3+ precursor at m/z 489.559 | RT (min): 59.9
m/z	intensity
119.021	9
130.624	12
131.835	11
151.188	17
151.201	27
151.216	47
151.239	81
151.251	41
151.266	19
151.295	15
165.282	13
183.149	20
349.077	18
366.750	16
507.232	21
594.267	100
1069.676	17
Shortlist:
  SDPLMDTLSSMNR - 60%
Observed mass: 1465.655 Da
What each peak is:
- y4, 507.232
- y5, 594.267

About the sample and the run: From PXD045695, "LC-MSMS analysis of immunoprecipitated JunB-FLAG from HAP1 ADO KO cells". Source species: Homo sapiens. The peptides result from digestion with trypsin. Precursors were fragmented using HCD; instrument: Orbitrap Eclipse.